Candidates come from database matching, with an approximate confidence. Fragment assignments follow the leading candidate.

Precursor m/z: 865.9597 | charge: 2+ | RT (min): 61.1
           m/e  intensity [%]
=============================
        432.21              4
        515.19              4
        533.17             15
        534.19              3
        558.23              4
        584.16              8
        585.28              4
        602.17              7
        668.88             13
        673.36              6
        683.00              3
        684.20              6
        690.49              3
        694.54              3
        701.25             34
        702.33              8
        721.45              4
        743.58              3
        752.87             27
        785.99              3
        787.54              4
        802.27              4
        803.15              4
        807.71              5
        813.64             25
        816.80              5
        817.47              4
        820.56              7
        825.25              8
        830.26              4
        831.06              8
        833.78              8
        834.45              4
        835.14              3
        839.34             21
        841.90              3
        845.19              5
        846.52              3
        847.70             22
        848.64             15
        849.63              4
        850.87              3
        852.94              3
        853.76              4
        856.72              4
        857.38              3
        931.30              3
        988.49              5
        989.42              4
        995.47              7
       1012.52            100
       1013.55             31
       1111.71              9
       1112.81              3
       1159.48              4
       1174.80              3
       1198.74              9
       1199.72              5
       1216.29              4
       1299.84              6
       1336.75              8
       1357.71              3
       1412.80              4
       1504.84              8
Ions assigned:
y5: 558.23
y7 +TQ: 787.54
y9 +PQ: 1012.52
y10 +V: 1111.71
y11 +S: 1198.74
y12 +T: 1299.84
y13 +L: 1412.80
b3 +(+57.02)-C(+57.02)TL: 432.21
b4 +T: 533.17
b12: 1357.71
b4-H2O: 515.19
b5-H2O: 602.17
b6-H2O: 701.25
b4 iso1: 534.19
b6-H2O iso1: 702.33
y9 iso1: 1013.55
y10 iso1: 1112.81
y11 iso1: 1199.72
Putative peptide: (+57.02)-C(+57.02)TLTSVPQTQALLNK
Confidence in the match: 0.65
Lower-ranked matches: -
Observed mass: 1729.905 Da

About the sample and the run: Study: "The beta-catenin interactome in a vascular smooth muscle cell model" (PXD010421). Organism(s): Rattus norvegicus. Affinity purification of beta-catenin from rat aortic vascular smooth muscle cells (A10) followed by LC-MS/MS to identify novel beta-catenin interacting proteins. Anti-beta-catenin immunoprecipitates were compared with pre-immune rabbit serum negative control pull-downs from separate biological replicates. The sample: strain: A10 (ATCC CRL-1476); material: aortic vascular smooth muscle cells; medium: high glucose DMEM with 10% fetal bovine serum; treatment: rabbit serum control pull-down; extract: immunoprecipitate eluate. Peptides were produced with trypsin as the protease. Fragmentation by CID; spectra measured on LTQ Orbitrap Elite. Fragment masses are of low resolution, good to about 0.5 m/z.